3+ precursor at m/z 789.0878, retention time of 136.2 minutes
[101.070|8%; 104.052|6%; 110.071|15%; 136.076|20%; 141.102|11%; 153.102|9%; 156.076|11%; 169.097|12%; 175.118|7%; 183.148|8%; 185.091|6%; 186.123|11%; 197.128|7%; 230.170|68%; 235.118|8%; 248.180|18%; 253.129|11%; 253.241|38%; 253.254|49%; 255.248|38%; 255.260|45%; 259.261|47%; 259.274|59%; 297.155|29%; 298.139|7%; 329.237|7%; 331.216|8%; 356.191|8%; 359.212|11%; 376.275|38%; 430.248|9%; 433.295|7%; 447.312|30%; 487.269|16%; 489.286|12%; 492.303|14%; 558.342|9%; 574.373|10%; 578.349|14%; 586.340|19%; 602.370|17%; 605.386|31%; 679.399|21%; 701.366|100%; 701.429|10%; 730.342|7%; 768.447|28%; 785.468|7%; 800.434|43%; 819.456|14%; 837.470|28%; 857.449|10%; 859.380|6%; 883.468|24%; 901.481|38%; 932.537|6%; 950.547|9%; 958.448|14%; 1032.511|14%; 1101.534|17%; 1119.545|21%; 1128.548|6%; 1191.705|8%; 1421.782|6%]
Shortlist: {"(tmt)-EAGVDVTMSPAQLGTTMAK(tmt)": "very strong"}
Modified residues: a TMT 6/10/11-plex tag on the N-terminus and a TMT 6/10/11-plex tag on K19
Formula: C95[13C]8H175N23[15N]2O33S2
Bonds covered: 15 of 18
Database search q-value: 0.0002
Residues the ladder does not order: P10-Q12, G14-T15
Peak labels:
b5	701.366
tag ion	230.170
b6	800.434
y1	376.275
b7	901.481
y2	447.312
int. PAQ	297.155
y6	837.470
b7-H2O	883.468
b9	1119.545
y4	679.399
b4	586.340
b9-H2O	1101.534
b3	487.269
y3	578.349
b8	1032.511
y6-H2O	819.456
b1	359.212
y7	950.547
b2	430.248
a4	558.342
immonium Q	101.070
a1	331.216
immonium M	104.052
y7-H2O	932.537

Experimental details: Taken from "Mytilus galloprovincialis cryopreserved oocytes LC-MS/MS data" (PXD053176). The sample derives from Mytilus galloprovincialis. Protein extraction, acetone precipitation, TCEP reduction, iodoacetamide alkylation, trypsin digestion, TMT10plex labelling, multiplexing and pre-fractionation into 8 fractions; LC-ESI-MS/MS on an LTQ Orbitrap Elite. Conditions of this sample: material: oocytes; multiplexed conditions: seawater control, DMSO 1.5 M, ethylene glycol 1.5 M, each cryoprotectant with flash freezing or monitored slow freezing; fraction: 5. The proteins were cleaved with trypsin. Mass spectrometer used: LTQ Orbitrap Elite.